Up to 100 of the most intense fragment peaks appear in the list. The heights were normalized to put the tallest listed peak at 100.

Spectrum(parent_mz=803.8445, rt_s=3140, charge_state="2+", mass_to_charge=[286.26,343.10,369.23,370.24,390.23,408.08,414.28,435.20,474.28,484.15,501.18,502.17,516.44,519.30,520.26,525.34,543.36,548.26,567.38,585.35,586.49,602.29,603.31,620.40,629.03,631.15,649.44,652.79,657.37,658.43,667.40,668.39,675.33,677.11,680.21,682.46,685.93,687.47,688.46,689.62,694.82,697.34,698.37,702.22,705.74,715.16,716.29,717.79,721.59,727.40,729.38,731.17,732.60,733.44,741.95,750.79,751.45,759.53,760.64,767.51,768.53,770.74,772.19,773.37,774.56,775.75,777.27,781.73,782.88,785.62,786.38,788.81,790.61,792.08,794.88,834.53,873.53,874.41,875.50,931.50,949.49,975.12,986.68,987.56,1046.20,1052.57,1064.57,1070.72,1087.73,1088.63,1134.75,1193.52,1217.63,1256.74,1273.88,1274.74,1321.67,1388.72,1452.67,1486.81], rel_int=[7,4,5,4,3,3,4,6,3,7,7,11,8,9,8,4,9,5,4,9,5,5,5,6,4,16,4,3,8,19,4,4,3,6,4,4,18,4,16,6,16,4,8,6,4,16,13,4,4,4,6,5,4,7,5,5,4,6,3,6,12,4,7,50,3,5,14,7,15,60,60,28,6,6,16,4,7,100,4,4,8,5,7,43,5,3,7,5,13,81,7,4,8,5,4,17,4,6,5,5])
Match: MSNGETLTDDEQMK[+8.0142]
Reliability: firm
Formula: C56[13C]6H103N15[15N]2O28S2; Matched intensity: 48%; Backbone bonds with an ion: 12 of 13; Taxon: Staphylococcus aureus; Neutral mass: 1605.674 Da; Stretches of unproven order: M1-S2
Fragment annotation: 286.26 y_2 | 390.23 b_4 | 414.28 y_3 | 501.18 b_5-H2O | 502.17 b_5-NH3 | 519.30 b_5 | 525.34 y_4-H2O | 543.36 y_4 | 602.29 b_6-H2O | 603.31 b_6-NH3 | 620.40 b_6 | 658.43 y_5 | 685.93 y_12-H2O²⁺ | 694.82 y_12²⁺ | 733.44 b_7 | 773.37 y_6 | 774.56 y_6 isotope | 794.88 p-H2O²⁺ | 834.53 b_8 | 874.41 y_7 | 875.50 y_7 isotope | 931.50 b_9-H2O | 949.49 b_9 | 987.56 y_8 | 1064.57 b_10 | 1088.63 y_9 | 1193.52 b_11 | 1217.63 y_10 | 1256.74 y_11-H2O | 1274.74 y_11 | 1321.67 b_12 | 1388.72 y_12 | 1452.67 b_13

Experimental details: organism=Staphylococcus aureus subsp. aureus str. Newman. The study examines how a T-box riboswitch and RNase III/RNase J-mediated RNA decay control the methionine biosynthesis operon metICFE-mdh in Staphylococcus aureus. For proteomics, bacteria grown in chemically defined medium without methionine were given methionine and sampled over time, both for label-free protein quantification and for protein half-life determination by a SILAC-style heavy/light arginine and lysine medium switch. Proteins were cut into peptides with trypsin. MS2 fragmentation method: CID. Expect fragment mass errors of up to 0.5 m/z.